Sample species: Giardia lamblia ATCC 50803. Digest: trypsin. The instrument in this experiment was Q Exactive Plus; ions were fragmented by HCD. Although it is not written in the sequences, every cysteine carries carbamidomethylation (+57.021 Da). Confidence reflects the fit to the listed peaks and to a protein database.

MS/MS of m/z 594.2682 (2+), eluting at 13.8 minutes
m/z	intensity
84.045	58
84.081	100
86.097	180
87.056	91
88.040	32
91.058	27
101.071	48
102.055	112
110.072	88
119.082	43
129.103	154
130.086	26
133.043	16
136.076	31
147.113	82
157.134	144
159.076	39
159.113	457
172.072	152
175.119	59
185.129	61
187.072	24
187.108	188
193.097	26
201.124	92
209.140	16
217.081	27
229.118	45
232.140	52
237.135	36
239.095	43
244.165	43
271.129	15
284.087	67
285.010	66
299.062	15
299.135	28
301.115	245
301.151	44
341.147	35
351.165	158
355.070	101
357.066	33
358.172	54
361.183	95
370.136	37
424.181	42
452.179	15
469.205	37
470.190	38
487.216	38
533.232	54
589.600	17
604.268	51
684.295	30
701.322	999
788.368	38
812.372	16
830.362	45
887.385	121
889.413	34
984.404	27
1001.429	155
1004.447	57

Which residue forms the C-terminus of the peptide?
Arginine (R).

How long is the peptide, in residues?
Residue count: 12.

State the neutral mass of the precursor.
From (m/z − 1.00728) × 2 we get 1186.522 Da.

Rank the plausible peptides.
SVNGEPAGDEGR - 99%

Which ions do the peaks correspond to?
175.119 (y1); 232.140 (y2); 361.183 (y3); 533.232 (y5); 604.268 (y6); 701.322 (y7); 351.165 (y7++); 830.362 (y8); 887.385 (y9); 1001.429 (y10); 187.108 (b2); 301.151 (b3); 358.172 (b4); 487.216 (b5); 684.295 (y7-NH3); 984.404 (y10-NH3); 341.147 (b4-NH3); 469.205 (b5-H2O); 470.190 (b5-NH3); 159.113 (a2); 159.076 (int GE-CO); 172.072 (int NG); 187.072 (int GE); 301.115 (int NGE); 84.045 (imm(E-H2O)); 87.056 (imm(N)); 88.040 (imm(D)); 102.055 (imm(E))